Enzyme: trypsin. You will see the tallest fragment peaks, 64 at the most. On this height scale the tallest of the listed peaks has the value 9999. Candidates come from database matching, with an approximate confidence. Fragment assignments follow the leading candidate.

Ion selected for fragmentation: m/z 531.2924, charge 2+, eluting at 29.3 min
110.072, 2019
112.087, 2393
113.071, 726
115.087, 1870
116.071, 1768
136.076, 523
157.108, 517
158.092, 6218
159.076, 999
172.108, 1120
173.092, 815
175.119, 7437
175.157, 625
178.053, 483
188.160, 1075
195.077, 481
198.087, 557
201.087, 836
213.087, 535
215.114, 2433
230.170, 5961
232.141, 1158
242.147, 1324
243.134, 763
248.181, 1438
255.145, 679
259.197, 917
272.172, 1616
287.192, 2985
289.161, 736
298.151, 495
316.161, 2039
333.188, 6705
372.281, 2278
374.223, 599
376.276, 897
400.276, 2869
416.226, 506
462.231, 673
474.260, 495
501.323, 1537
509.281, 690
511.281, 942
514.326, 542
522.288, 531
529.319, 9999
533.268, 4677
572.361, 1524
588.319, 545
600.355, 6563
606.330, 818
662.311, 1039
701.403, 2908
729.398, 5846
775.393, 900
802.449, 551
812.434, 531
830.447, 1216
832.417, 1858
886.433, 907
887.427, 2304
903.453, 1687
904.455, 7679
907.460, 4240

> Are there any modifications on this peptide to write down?
Yes, the peptide has a TMT 6/10/11-plex tag on the N-terminus.

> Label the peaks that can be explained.
b3 at 529.319, y1 at 175.119, y3 at 333.188, b4 at 600.355, y1-NH3 at 158.092, intact tag at 230.170, b5 at 729.398, y5 at 533.268, b1 at 287.192, a5 at 701.403, b2 at 400.276, y2-NH3 at 215.114, imm(R-NH3) at 112.087, a2 at 372.281, y3-NH3 at 316.161, a3 at 501.323, a4 at 572.361, b6 at 830.447, y2 at 232.141, y6 at 662.311, TG internal at 159.076, a1 at 259.197, y7 at 775.393, EA internal at 201.087, EA-CO internal at 173.092, LE internal at 243.134, y4 at 462.231, a6 at 802.449, b6-H2O at 812.434, precursor-H2O^2 at 522.288, y1-H2O at 157.108

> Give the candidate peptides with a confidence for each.
(tmt)-GLEAETGR
Est. probability: 0.99
Alternative assignments: none close

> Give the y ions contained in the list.
y1, y2, y3, y4, y5, y6 and y7.

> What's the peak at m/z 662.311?
m/z 662.311 is assigned as y6, that is, the last 6 residues (EAETGR), charge 1+.

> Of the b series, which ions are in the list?
b1, b2, b3, b4, b5 and b6.